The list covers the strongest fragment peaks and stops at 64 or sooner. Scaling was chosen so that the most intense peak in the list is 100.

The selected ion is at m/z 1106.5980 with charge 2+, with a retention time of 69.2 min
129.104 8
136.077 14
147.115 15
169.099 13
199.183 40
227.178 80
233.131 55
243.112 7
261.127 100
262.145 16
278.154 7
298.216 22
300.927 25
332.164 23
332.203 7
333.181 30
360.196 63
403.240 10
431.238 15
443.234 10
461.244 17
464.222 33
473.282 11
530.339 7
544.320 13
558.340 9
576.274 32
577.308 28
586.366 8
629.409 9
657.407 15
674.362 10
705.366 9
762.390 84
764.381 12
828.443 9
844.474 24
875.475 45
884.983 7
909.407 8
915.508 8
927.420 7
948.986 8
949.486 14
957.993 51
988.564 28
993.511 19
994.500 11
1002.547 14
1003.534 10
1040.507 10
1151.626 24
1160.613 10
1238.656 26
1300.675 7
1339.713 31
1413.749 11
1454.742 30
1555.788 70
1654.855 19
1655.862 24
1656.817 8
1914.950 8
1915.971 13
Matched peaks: 147.115 is y1; 262.145 is y2; 333.181 is y3; 464.222 is y4; 577.308 is y5; 705.366 is y6; 762.390 is y7; 875.475 is y8; 988.564 is y9; 1151.626 is y10; 1238.656 is y11; 1339.713 is y12; 1454.742 is y13; 1555.788 is y14; 1654.855 is y15; 957.993 is y17++; 993.511 is y18++; 227.178 is b2; 298.216 is b3; 558.340 is b5; 657.407 is b6; 129.104 is y1-H2O; 948.986 is y17-H2O++; 949.486 is y17-NH3++; 199.183 is a2; 530.339 is a5; 629.409 is a6; 169.099 is int. AP; 233.131 is int. PY-CO; 261.127 is int. PY; 332.164 is int. APY; 360.196 is int. PYV; 461.244 is int. PYVT; 576.274 is int. PYVTD; 136.077 is imm Y; 1655.862 is y15 M+1
Assignment: LLAPYVTDTSYLLGQLMADK
Posterior probability: 99%
Alternative assignments: none found
Mods: none
Error: +14.3 ppm
Backbone bonds with an ion: 17 of 19
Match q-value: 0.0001
Neutral mass: 2211.181 Da
Stretches of unproven order: P4-Y5

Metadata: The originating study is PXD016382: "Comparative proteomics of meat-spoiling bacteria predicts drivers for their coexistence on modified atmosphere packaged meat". Sample conditions: material: bacterial cells; medium: meat simulation medium; time: exponential growth phase. The digestion used trypsin. Spectra were acquired by HCD fragmentation; the instrument was Q Exactive HF-X.